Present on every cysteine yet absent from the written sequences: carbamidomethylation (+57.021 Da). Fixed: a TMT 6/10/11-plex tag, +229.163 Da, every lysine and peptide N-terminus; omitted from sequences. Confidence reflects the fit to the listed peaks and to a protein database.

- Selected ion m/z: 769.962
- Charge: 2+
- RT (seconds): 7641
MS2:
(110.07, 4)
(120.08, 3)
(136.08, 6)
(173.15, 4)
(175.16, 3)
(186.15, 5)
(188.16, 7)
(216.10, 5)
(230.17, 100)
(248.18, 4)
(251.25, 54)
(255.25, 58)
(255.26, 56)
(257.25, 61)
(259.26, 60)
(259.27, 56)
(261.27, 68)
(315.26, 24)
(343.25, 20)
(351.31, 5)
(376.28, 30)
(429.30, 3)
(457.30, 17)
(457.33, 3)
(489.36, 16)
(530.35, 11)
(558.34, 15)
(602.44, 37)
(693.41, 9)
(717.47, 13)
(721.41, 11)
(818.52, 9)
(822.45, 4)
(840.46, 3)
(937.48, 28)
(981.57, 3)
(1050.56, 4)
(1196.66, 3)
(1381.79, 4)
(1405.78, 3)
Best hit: INTYTN(deam)LIK [99%]
Elemental formula: C65[13C]8H121N13[15N]2O20 | Calculated mass: 1537.9121 Da | Matched intensity: 44% | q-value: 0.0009 | From protein: Oligomycin sensitivity conferral protein (MGAL_10B052237, A0A8B6F8A8) | Location: 198-206 | Observed mass: 1537.909 Da
Ion assignments: 136.08 immonium Y; 230.17 intact tag; 315.26 a(1); 343.25 b(1); 376.28 y(1); 429.30 a(2); 457.30 b(2); 489.36 y(2); 530.35 a(3); 558.34 b(3); 602.44 y(3); 693.41 a(4); 717.47 y(4); 721.41 b(4); 818.52 y(5); 822.45 b(5); 937.48 b(6); 981.57 y(6); 1050.56 b(7)

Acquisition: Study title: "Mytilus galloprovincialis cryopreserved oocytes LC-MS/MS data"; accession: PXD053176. The sample is from Mytilus galloprovincialis. Recorded for this sample: material: oocytes; multiplexed conditions: seawater control, DMSO 1.5 M, ethylene glycol 1.5 M, each cryoprotectant with flash freezing or monitored slow freezing; fraction: 5. For digestion, trypsin was used. The instrument in this experiment was LTQ Orbitrap Elite.